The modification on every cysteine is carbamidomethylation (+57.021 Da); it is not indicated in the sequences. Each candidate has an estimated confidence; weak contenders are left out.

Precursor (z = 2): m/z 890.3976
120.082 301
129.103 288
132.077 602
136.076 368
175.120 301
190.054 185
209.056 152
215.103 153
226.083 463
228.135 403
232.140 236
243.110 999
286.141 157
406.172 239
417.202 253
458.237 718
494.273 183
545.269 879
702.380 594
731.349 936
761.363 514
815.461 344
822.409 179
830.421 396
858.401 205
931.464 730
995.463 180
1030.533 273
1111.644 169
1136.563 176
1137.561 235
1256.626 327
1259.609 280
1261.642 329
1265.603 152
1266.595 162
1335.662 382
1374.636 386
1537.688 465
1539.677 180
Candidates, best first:
* NQYDNDVTVWSPQ[+0.9840]GR (confidence 99%)
Modifications: deamidation on Q13; Chemical formula: C76H110N22O28; Matched intensity: 54%; Bond coverage: 11 of 14; Precursor neutral mass: 1778.781 Da; Stretches of unproven order: N1-Q2, N5-D6, P12-Q13
Annotated peaks:
136.076 Imm-Y
175.120 y1
215.103 DV internal
226.083 b2-NH3
232.140 y2
243.110 b2
406.172 b3
458.237 y4
545.269 y5
731.349 y6
830.421 y7
931.464 y8
1030.533 y9
1259.609 y11
1374.636 y12
1537.688 y13

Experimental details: The sample derives from Homo sapiens. MS/MS fragmentation: HCD.